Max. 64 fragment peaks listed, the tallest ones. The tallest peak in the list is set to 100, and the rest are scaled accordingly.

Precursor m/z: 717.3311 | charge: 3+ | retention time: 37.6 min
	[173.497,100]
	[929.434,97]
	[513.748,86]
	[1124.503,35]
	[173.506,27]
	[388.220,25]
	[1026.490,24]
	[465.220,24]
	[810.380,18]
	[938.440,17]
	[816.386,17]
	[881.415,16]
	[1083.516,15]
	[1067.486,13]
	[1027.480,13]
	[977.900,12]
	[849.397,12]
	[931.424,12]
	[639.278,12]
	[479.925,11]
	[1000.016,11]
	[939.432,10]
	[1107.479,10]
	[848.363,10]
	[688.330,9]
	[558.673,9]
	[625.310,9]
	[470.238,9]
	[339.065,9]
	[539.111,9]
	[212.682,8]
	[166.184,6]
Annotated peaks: 388.220: y4 | 688.330: y7 +DGQ | 816.386: y9 +GA | 929.434: y10 +P[Oxidation] | 465.220: y10++ | 1026.490: y11 +P | 513.748: y11++ | 1083.516: y12 +G | 1067.486: b12 | 1124.503: b13 +G
Match: GEP[Oxidation]GPP[Oxidation]GPAGFAGPP[Oxidation]GADGQP[Oxidation]GAK
Est. probability: 30%
Alternative assignments: something unlisted (prob. 70%)
Neutral mass: 2148.971 Da

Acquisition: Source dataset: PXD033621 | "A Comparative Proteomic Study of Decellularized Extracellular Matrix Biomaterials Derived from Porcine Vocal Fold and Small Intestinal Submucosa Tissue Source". The sample material stems from Sus scrofa. The sample: material: vocal fold; treatment: native (not decellularized). Protein cleavage by trypsin. Acquisition was done on Orbitrap Fusion.